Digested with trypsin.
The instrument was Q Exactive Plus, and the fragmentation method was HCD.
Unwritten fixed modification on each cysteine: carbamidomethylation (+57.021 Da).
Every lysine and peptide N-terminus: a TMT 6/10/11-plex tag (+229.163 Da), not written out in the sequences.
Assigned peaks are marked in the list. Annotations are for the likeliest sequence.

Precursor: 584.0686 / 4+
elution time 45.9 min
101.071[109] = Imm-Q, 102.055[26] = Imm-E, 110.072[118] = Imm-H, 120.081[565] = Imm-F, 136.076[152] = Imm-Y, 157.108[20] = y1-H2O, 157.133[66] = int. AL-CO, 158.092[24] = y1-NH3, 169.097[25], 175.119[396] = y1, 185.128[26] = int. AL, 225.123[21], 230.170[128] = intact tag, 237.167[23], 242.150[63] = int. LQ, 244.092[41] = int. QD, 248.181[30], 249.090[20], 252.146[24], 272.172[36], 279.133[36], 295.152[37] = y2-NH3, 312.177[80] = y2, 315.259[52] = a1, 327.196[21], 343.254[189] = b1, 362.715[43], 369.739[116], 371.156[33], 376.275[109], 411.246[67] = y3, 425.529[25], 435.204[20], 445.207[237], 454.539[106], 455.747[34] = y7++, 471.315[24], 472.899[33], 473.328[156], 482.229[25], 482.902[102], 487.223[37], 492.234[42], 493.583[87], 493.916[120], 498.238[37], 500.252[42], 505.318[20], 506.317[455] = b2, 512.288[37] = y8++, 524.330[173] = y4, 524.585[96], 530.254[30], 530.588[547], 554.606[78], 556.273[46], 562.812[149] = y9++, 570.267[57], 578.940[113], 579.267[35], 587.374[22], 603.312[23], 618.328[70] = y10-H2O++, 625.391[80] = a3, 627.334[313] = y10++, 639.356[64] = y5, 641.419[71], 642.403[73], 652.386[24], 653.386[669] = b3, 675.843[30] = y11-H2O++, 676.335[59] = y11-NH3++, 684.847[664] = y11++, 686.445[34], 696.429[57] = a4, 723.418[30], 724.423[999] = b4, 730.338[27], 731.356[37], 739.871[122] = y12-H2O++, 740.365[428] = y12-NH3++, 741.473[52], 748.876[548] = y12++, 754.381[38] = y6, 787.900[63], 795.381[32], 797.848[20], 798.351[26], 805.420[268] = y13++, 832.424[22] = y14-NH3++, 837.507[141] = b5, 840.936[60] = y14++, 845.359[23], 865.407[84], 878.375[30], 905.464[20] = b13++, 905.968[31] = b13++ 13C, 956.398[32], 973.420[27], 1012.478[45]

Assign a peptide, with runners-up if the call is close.
IYFALQDETLRDDLVHR
Confidence: 0.99

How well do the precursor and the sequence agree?
The mass error is +3.2 ppm, as the calculated m/z is 584.0667.

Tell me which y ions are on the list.
y1, y2, y3, y4, y5, y6, y7, y8, y9, y10, y11, y12, y13 and y14.

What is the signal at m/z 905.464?
The ion observed at m/z 905.464 is b13++. It represents the first 13 residues (IYFALQDETLRDD), charge 2+.

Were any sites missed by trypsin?
Yes; the enzyme missed 1, after R11.